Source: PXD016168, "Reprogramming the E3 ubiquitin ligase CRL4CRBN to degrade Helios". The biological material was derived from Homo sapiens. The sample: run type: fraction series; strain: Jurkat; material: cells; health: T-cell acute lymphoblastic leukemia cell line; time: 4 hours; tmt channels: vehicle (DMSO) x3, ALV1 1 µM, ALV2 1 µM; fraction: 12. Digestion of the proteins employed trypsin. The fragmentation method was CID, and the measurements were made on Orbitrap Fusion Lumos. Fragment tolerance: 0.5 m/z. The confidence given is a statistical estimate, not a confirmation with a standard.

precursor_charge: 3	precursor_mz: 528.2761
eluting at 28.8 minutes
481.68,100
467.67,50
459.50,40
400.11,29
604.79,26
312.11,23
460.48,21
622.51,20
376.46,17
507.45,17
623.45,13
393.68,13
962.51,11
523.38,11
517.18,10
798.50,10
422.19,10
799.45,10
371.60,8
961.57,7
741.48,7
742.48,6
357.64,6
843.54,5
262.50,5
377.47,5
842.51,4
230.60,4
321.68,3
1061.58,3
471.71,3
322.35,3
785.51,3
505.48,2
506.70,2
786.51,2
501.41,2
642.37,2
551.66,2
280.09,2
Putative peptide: [TMT6plex]-HDC[Carbamidomethyl]VGYVM[Oxidation]K[TMT6plex]
How sure: 0.99
Elemental formula: C63[13C]8H113N15[15N]2O19S2 | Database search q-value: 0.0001 | From protein: Ubiquitin carboxyl-terminal hydrolase 11 (USP11, P51784) | Residues: 767-775 | Organism: Homo sapiens
Peak labels:
481.68,100 b6++
467.67,50 ?
459.50,40 ?
400.11,29 b5++
604.79,26 ?
312.11,23 y3++
460.48,21 ?
622.51,20 y3+
376.46,17 y1+
507.45,17 ?
623.45,13 ?
393.68,13 y4++
962.51,11 ?
523.38,11 y2+
517.18,10 ?
798.50,10 b5+
422.19,10 y5++
799.45,10 ?
371.60,8 ?
961.57,7 b6+
741.48,7 b4+
742.48,6 ?
357.64,6 ?
843.54,5 ?
262.50,5 y2++
377.47,5 y1+ isotope
842.51,4 y5+
230.60,4 ?
321.68,3 b3++
1061.58,3 ?
471.71,3 ?
322.35,3 ?
785.51,3 y4+
505.48,2 y2-H2O+
506.70,2 ?
786.51,2 ?
501.41,2 ?
642.37,2 b3+
551.66,2 ?
280.09,2 ?